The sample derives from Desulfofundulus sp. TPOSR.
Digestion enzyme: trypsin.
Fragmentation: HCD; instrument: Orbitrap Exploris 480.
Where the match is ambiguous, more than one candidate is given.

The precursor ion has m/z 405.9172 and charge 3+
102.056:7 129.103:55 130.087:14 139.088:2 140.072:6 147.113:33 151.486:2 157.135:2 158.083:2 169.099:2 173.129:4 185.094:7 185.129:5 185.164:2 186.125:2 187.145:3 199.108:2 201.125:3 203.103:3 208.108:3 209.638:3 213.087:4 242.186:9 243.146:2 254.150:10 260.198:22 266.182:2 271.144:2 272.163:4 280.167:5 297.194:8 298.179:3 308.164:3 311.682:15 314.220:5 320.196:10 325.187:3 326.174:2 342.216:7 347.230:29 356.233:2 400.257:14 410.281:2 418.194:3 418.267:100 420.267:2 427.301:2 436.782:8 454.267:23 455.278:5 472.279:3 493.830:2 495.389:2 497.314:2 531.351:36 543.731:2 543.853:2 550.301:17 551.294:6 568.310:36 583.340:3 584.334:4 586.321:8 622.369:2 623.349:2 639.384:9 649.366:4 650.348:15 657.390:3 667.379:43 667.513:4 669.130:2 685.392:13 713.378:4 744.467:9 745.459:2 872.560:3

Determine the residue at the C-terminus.
The residue is lysine (K).

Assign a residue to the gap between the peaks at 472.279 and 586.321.
That is a gap of 114.042, so it matches asparagine (N) (residue mass 114.043).

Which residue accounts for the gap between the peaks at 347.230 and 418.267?
The residue matching the gap of 71.037 is alanine (A), residue mass 71.037.

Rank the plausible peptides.
  ETIKNVLASLK [99%]

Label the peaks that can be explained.
y1 = 147.113, y2 = 260.198, y3 = 347.230, y4 = 418.267, y4^2+ = 209.638, y5 = 531.351, y5^2+ = 266.182, y7 = 744.467, y8 = 872.560, y8^2+ = 436.782, y10^2+ = 543.853, b4 = 472.279, b5 = 586.321, b6 = 685.392, y1-18 = 129.103, y1-17 = 130.087, y2-18 = 242.186, y4-18 = 400.257, y4-17^2+ = 201.125, b2-18 = 213.087, b3-18 = 326.174, b4-18 = 454.267, b5-18 = 568.310, b6-18 = 667.379, a1 = 102.056, a2 = 203.103, internal LA-28 = 157.135, internal LA = 185.129, internal KN = 243.146, internal LAS-18 = 254.150, internal LAS = 272.163, internal KNV = 342.216, internal IKN = 356.233